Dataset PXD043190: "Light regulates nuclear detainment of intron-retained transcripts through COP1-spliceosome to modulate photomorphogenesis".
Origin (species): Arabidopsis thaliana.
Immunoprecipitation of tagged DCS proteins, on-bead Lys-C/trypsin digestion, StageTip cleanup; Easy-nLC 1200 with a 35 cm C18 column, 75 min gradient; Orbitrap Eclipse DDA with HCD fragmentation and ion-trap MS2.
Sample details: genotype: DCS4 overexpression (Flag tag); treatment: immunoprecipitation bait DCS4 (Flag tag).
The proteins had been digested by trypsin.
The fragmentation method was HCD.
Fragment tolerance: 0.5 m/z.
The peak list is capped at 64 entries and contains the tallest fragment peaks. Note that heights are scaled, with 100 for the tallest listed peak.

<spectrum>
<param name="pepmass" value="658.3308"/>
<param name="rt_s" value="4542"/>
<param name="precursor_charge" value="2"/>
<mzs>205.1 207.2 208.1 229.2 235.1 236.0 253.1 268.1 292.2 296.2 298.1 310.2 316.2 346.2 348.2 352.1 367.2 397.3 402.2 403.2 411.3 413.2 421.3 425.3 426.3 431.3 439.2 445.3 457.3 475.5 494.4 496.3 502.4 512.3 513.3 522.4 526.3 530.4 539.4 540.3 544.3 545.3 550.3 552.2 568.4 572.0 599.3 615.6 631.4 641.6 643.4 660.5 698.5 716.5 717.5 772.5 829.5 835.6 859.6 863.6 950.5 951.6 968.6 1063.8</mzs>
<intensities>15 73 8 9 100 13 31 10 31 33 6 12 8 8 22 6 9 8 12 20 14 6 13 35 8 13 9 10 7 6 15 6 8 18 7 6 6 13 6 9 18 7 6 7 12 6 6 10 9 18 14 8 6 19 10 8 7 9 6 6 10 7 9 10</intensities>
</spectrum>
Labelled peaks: y2 at 253.1, y3 at 310.2, y4 at 457.3, y9 at 968.6, b2 at 235.1, b3 at 348.2, b4 at 445.3, b6 at 643.4, b7 at 772.5, b8 at 859.6, y4-H2O at 439.2, a2 at 207.2, y5 or b5 at 544.3
Peptide: AYLPVVESFGFS - 99%
Formula: C64H90N12O18 | Error: -1.9 ppm | Observed mass: 1314.647 Da | Peptide ends: one end was not made by the enzyme | Residues the ladder does not order: A1-Y2, F11-S12